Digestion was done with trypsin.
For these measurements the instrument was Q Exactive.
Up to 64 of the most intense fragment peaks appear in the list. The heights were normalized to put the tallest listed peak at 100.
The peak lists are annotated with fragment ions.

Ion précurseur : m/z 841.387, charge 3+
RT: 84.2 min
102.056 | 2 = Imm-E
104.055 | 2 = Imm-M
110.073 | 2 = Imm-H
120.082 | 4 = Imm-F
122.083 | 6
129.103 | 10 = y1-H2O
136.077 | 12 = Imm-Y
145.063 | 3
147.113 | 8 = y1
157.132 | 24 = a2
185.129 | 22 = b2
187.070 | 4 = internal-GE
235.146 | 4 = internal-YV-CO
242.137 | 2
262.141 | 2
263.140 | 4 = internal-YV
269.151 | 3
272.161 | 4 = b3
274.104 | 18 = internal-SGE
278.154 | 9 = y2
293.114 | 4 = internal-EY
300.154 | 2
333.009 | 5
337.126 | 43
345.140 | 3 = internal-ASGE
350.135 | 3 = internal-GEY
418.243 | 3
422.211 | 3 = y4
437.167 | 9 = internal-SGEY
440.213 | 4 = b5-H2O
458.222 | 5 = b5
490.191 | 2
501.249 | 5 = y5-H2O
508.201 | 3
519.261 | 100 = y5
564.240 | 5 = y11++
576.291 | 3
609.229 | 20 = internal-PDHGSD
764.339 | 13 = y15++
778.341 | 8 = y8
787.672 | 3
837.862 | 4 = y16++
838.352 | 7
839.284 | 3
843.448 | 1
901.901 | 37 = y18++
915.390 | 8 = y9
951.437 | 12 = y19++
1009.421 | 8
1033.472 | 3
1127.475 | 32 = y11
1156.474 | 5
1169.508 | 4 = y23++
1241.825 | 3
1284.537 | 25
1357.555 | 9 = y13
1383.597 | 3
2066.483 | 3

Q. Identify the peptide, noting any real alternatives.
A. LASGEYVGAFGLTEPDHGSDPGSMK (firm)

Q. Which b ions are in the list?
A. b2, b3 and b5.